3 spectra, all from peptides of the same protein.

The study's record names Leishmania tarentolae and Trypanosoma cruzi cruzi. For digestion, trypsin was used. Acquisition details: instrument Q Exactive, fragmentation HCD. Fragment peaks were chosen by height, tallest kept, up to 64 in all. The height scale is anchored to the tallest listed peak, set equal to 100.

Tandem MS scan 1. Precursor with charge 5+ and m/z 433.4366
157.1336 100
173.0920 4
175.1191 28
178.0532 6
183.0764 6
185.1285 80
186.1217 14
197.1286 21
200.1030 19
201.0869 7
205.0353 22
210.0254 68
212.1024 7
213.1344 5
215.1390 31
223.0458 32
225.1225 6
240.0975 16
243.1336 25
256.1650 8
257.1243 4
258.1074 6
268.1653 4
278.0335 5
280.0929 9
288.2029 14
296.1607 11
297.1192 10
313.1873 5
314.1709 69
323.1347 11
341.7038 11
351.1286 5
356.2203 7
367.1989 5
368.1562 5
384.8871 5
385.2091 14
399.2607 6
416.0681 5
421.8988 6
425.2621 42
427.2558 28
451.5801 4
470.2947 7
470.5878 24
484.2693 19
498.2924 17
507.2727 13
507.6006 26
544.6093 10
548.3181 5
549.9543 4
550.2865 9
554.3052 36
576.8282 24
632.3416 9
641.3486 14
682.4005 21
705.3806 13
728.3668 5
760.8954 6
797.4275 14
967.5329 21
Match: ALELAQQGAEGKGLDKEHLR (0.99)
Peak annotations:
mz,ion
157.1336,a2
173.0920,int. AE-28
175.1191,y1
183.0764,int. AE-18
185.1285,b2
186.1217,int. GK
200.1030,int. AQ
201.0869,int. AE
213.1344,y3(2+)
215.1390,int. LE-28
225.1225,int. LE-18
240.0975,int. GAE-18
243.1336,int. LE
257.1243,int. QQ
258.1074,int. GAE
288.2029,y2
296.1607,b3-18
313.1873,int. LAQ
314.1709,b3
341.7038,y5(2+)
356.2203,int. LEL
384.8871,y10(3+)
399.2607,a4
425.2621,y3
427.2558,b4
451.5801,y12(3+)
470.2947,a5
470.5878,y13(3+)
484.2693,y8(2+)
498.2924,b5
548.3181,y9(2+)
554.3052,y4
576.8282,y10(2+)
632.3416,y11-18(2+)
641.3486,y11(2+)
682.4005,y5
705.3806,y13(2+)
760.8954,y14-17(2+)
797.4275,y6
967.5329,y8

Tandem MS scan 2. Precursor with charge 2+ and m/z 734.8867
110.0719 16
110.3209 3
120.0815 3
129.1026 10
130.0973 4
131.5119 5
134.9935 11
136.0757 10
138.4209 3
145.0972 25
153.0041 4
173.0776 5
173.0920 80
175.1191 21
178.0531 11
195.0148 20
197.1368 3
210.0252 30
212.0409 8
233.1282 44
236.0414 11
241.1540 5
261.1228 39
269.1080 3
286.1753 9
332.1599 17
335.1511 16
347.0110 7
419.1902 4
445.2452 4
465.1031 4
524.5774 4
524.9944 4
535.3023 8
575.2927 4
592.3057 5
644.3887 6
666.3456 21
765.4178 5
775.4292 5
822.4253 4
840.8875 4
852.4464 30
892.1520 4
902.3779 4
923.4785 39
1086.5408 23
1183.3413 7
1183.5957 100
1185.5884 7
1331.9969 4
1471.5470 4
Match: TAIPYASVMTMKR (0.99)
Peak annotations:
mz,ion
136.0757,Imm-Y
145.0972,a2
173.0920,b2
175.1191,y1
233.1282,int. PY-28
261.1228,int. PY
286.1753,b3
332.1599,int. PYA
419.1902,int. PYAS
445.2452,int. AIPY
535.3023,y4
592.3057,y10(2+)
666.3456,y5
765.4178,y6
852.4464,y7
923.4785,y8
1086.5408,y9
1183.5957,y10

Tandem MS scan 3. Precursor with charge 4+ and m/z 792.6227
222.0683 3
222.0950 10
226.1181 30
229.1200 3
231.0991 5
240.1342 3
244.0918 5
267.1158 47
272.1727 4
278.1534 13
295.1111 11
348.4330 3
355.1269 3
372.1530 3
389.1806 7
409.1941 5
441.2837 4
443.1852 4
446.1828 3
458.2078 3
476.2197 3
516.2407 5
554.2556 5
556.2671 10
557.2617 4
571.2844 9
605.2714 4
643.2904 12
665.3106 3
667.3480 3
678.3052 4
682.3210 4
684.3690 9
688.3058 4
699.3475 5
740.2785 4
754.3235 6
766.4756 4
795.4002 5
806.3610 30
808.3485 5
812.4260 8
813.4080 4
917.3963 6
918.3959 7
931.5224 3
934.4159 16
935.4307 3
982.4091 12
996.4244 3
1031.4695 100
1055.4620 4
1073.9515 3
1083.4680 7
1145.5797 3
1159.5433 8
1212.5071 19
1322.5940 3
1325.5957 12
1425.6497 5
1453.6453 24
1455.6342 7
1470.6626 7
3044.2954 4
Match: MYC[+57.0215]ERLETELQKAQDQLPQYSFMMK (0.99)
Peak annotations:
mz,ion
226.1181,int. PQ
231.0991,int. ET
244.0918,int. QD
267.1158,a2
278.1534,y2
295.1111,b2
372.1530,int. QDQ
389.1806,int. PQY
409.1941,y3
441.2837,int. LQKA
443.1852,int. AQDQ
446.1828,int. C[+57.0215]ER
516.2407,y8(2+)
556.2671,y4
643.2904,y5
740.2785,b5
754.3235,int. PQYSFM
806.3610,y6
917.3963,y7-17
918.3959,y7-17 isotope
934.4159,y7
982.4091,b7
1031.4695,y8
1055.4620,a8
1083.4680,b8
1212.5071,b9
1325.5957,b10
1425.6497,a11
1453.6453,b11

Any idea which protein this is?
Ribosomal protein L22p/L17e (LtaPh_2208300, A0A640KFR6, Leishmania tarentolae).

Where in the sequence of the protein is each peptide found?
MYCERLETELQKAQDQLPQYSFMMK (113-137), ALELAQQGAEGKGLDKEHLR (179-198), TAIPYASVMTMKR (247-259).

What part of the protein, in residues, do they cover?
58 of the 279 residues, or 21%.